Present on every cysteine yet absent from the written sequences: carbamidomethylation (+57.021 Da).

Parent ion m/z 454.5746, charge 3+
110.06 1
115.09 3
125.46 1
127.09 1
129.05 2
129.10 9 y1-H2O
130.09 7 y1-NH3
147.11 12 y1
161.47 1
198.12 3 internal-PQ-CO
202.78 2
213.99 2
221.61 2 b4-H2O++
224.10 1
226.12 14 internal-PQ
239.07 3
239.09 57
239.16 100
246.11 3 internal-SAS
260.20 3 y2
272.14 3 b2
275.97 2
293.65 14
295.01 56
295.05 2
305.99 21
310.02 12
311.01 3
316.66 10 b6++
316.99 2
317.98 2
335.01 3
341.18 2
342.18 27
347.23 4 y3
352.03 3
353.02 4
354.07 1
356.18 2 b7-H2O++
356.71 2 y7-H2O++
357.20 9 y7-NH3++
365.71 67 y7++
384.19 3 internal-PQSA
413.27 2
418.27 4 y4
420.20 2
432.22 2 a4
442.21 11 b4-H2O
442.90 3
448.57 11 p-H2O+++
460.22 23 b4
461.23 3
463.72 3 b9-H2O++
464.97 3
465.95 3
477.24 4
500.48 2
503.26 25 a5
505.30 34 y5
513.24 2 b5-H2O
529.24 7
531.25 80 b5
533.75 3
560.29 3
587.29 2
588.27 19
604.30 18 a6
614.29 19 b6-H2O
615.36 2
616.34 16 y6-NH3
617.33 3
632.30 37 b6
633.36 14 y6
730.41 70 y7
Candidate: RDTSATPQSASIK
Posterior probability: 99%
Lower-ranked matches: none
Monoisotopic mass: 1360.6947 Da
Mass error: +5.4 ppm
Share of listed intensity explained: 57%
Species: Homo sapiens
Order not shown by the fragments: R1-D2, T3-S4

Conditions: Species sampled: Homo sapiens. The fragments were produced by HCD.